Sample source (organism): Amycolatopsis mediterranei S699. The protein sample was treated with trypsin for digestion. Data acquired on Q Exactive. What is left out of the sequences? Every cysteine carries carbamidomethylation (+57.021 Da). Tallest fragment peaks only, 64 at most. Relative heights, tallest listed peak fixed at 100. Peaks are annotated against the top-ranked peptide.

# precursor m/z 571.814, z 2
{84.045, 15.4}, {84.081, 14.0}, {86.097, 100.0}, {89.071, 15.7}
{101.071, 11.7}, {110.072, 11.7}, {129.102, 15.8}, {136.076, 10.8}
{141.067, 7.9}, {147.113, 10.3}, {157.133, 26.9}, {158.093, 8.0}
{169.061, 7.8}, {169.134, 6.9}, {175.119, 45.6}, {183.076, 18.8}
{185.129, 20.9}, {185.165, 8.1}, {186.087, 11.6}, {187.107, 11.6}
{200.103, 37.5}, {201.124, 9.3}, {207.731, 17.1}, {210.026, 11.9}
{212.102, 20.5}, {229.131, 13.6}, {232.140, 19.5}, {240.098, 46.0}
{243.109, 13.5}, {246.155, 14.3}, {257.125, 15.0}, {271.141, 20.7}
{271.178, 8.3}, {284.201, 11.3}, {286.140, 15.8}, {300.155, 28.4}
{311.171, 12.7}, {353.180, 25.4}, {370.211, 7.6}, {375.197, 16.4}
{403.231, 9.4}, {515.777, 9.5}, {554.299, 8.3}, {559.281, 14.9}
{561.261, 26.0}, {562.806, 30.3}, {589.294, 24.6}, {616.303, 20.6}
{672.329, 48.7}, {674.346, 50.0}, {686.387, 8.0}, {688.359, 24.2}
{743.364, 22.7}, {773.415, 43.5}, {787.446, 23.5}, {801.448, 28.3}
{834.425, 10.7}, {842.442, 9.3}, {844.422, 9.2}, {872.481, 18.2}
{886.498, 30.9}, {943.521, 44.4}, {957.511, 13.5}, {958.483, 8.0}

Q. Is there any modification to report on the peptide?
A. Modifications to report: none.

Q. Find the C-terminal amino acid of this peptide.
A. R = arginine.

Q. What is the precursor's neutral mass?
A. Taking the proton mass 1.00728 off the m/z and then multiplying by 2 gives 1141.613 Da.

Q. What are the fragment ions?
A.
y1+: 175.119
y2+: 232.140
y5+: 589.294
y6+: 688.359
y7+: 801.448
y8+: 872.481
y9+: 943.521
b2+: 200.103
b3+: 271.141
y1-NH3+: 158.093
b2-NH3+: 183.076
prec-H2O++: 562.806
imm(E-H2O): 84.045
imm(L/I): 86.097
imm(Q): 101.071

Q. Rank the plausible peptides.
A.
1. AQAALVLEDGR, 0.99
Another precursor seems to contribute: LADVAPGDLDR/2 at m/z 571.30, with b2+ 185.129, b3+ 300.155, y3+ 403.231, y6+ 672.329, y7+ 743.364, y8+ 842.442